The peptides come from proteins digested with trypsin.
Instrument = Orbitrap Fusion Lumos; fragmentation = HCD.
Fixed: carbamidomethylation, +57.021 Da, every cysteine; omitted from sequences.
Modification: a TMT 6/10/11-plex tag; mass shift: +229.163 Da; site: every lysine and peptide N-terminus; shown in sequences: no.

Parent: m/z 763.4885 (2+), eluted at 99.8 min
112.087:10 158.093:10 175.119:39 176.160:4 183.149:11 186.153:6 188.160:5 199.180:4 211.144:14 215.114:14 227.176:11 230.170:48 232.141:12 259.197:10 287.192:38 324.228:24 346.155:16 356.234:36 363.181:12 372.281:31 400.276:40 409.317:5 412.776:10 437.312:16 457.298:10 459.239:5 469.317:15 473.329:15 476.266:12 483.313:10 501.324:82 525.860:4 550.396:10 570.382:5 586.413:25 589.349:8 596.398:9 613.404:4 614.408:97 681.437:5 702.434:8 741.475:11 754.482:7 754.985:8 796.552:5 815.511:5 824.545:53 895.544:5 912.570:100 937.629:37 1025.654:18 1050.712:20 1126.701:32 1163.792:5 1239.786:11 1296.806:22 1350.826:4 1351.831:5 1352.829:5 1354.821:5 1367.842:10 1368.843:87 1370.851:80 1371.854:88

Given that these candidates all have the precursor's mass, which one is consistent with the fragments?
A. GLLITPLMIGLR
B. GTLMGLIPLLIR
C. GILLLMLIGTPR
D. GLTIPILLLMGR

D = GLTIPILLLMGR. Matched fragment ions of the b and y series: 10 for A, 6 for B, 6 for C and 19 for D.

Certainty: secure, 99%
Ion assignments:
| m/z | ion |
|---|---|
| 912.570 | y8 |
| 614.408 | b4 |
| 501.324 | b3 |
| 824.545 | b6 |
| 230.170 | whole tag |
| 400.276 | b2 |
| 175.119 | y1 |
| 287.192 | b1 |
| 937.629 | b7 |
| 1126.701 | y10 |
| 372.281 | a2 |
| 586.413 | a4 |
| 324.228 | int IPI |
| 1050.712 | b8 |
| 1025.654 | y9 |
| 346.155 | y3-NH3 |
| 437.312 | int IPIL |
| 473.329 | a3 |
| 211.144 | int IP |
| 215.114 | y2-NH3 |
| 363.181 | y3 |
| 232.141 | y2 |
| 476.266 | y4 |
| 227.176 | int IL |
| 1239.786 | y11 |
| 183.149 | int IP-CO |
| 259.197 | a1 |
| 158.093 | y1-NH3 |
| 112.087 | Imm-R-NH3 |
| 550.396 | int PILLL |
| 483.313 | b3-H2O |
| 596.398 | b4-H2O |
| 589.349 | y5 |
| 754.985 | precursor-H2O(2+) iso1 |
| 702.434 | y6 |
| 754.482 | precursor-H2O(2+) |
| 895.544 | y8-NH3 |
| 1163.792 | b9 |
| 681.437 | int PILLLM |
| 815.511 | y7 |
| 796.552 | a6 |
| 459.239 | y4-NH3 |
| 199.180 | int IL-CO |